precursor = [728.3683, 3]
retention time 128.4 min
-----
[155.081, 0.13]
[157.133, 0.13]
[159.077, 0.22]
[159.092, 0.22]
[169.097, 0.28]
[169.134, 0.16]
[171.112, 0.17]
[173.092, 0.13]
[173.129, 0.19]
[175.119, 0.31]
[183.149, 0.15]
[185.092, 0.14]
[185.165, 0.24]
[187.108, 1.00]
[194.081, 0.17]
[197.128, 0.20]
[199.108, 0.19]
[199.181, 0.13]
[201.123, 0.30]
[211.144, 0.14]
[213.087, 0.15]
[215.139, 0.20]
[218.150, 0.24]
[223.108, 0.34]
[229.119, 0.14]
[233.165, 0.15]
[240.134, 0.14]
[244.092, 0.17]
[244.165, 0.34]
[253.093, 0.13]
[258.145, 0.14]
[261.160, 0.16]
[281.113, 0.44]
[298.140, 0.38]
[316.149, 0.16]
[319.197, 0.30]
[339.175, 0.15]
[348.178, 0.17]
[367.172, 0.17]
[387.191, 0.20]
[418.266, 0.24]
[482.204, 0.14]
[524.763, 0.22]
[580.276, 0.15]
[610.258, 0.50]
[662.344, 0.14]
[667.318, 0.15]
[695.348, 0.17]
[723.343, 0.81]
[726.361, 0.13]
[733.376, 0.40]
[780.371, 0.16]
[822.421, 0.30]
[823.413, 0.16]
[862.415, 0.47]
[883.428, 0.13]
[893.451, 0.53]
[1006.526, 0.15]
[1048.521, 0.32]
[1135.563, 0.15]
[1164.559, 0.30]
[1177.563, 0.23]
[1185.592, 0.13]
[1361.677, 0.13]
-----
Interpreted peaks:
- 218.15: y2
- 319.20: y3
- 418.27: y4
- 662.34: y6
- 733.38: y7
- 862.42: y8
- 1048.52: y9
- 524.76: y9^2
- 1177.56: y10
- 1361.68: y12
- 159.08: b2
- 367.17: b4
- 482.20: b5
- 610.26: b6
- 723.34: b7
- 822.42: b8
- 893.45: b9
- 1006.53: b10
- 1135.56: b11
- 883.43: b16^2
- 201.12: y2-17
- 258.15: y5-18^2
- 580.28: y10-18^2
- 339.18: a4
- 695.35: a7
- 155.08: internal TA-18
- 171.11: internal VA
- 173.09: internal TA
- 244.09: internal DQ
- 253.09: internal HD
- 298.14: internal EK(+58.01)-18
- 316.15: internal EK(+58.01)
- 387.19: internal K(+58.01)EA
Rank 1: SAAHDQIVALEK(+58.01)EAEDVTAK, medium
Neutral mass: 2182.083 Da

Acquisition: The study covers Caenorhabditis elegans and Homo sapiens. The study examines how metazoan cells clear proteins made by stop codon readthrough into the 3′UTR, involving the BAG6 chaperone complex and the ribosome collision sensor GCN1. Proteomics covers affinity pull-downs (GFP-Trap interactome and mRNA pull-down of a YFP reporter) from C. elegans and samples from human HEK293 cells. The proteins were cleaved with trypsin. The instrument in this experiment was Q Exactive HF; ions were fragmented by HCD.